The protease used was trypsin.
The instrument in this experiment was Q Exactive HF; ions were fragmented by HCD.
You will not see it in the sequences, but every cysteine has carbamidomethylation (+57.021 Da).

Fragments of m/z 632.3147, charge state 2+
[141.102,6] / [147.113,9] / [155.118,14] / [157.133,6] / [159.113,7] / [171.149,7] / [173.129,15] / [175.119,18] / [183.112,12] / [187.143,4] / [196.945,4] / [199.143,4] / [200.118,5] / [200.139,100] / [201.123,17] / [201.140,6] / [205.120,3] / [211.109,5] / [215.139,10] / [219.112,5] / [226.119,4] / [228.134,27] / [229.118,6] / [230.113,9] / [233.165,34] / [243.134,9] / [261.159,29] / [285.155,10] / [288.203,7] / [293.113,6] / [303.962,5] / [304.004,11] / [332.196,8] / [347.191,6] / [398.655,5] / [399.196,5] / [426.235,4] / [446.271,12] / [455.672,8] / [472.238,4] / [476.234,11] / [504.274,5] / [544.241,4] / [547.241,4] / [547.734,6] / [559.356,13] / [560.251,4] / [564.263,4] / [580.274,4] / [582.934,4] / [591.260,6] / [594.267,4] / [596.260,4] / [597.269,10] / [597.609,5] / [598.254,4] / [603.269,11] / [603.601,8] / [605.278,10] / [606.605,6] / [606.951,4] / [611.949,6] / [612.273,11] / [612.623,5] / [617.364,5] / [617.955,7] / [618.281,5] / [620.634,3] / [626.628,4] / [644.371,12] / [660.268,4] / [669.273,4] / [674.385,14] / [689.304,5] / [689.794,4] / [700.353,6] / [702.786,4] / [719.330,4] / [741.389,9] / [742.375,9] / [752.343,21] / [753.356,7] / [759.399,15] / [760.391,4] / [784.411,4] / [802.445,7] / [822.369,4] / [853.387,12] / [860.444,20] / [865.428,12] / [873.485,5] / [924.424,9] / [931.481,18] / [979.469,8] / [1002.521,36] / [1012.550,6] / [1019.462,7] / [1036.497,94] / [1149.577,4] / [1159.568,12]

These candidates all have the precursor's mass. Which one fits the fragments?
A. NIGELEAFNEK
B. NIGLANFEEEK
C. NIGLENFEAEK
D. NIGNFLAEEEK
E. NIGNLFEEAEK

E, that is, NIGNLFEEAEK. Series b and y, matched ions: 6 for A, 6 for B, 8 for C, 9 for D and 12 for E.

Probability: 99%
Fragment annotation: 147.113 y1; 200.139 a2; 201.140 a2 M+1; 211.109 b2-NH3; 228.134 b2; 285.155 b3; 347.191 y3; 399.196 b4; 476.234 y4; 605.278 y5; 752.343 y6; 865.428 y7; 979.469 y8; 1019.462 y9-NH3; 1036.497 y9; 1149.577 y10